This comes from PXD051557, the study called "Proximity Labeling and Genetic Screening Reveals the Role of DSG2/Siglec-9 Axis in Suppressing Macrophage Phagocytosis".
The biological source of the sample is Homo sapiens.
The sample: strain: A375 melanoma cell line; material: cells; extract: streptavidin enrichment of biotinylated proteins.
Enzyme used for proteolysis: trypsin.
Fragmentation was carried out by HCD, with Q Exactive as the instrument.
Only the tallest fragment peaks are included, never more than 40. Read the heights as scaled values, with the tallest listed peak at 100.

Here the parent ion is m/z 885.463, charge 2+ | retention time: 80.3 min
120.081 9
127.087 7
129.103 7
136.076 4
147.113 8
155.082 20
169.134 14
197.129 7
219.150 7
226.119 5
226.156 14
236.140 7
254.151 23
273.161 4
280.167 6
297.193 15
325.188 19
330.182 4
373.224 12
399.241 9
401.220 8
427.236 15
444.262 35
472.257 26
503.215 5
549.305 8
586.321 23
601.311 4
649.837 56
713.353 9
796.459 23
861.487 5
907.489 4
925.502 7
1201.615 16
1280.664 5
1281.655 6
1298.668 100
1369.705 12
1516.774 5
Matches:
#1 GPVFAPP[Oxidation]YEPLPENVK - leaning
Neutral mass: 1768.911 Da
Peaks accounted for: imm(F) at 120.081, a2 at 127.087, y1-H2O at 129.103, imm(Y) at 136.076, y1 at 147.113, b2 at 155.082, int PV-CO at 169.134, int PV at 197.129, a3 at 226.156, b3-H2O at 236.140, b3 at 254.151, a4 at 373.224, b4 at 401.220, a5 at 444.262, b5 at 472.257, int PP[Oxidation]YE at 503.215, y5 at 586.321, y10 2+ at 601.311, y11 2+ at 649.837, int PP[Oxidation]YEPL at 713.353, y7 at 796.459, y8-H2O at 907.489, y8 at 925.502, y10 at 1201.615, y11-H2O at 1280.664, b12 at 1281.655, y11 at 1298.668, y12 at 1369.705, y13 at 1516.774